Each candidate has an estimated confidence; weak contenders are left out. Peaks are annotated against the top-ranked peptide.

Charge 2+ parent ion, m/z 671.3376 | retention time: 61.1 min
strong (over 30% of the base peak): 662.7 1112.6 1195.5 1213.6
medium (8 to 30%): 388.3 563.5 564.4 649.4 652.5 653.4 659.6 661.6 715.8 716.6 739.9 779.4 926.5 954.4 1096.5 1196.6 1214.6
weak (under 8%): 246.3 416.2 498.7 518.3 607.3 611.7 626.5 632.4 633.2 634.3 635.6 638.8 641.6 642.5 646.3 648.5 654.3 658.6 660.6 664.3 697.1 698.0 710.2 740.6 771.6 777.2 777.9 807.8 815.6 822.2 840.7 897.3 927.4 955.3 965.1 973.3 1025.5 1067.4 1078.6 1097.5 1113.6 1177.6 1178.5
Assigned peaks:
388.3,y4
664.3,y6 +FE
779.4,y7 +D
926.5,y8 +F
1112.6,y10 +GE
1213.6,y11 +T
607.3,y11++
416.2,b4
954.4,b8
1025.5,b9 +A
1096.5,b10 +A
1195.5,b11 +V
646.3,y6-H2O
1078.6,b10-H2O
1177.6,b11-H2O
662.7,p-H2O++
927.4,y8 isotope
955.3,b8 isotope
1097.5,b10 isotope
1113.6,y10 isotope
1214.6,y11 isotope
Peptide matches:
  KTGEFDFEAAVK (prob. 0.99)
Theoretical neutral mass: 1340.6612 Da
Precursor error: -0.4 ppm
Explained intensity: 56%
Backbone bonds with an ion: 9 of 11
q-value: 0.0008
Organism: Saccharomyces cerevisiae
Observed mass: 1340.661 Da

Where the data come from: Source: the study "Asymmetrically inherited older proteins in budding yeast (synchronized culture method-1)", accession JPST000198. The analysed material came from Saccharomyces cerevisiae. Recorded for this sample: material: daughter cells; treatment: alpha-factor synchronization; time: one cell cycle after G1 release; fraction: fraction 5. For digestion, trypsin was used. Analysis was carried out on LTQ Orbitrap. Expect fragment mass errors of up to 0.5 m/z.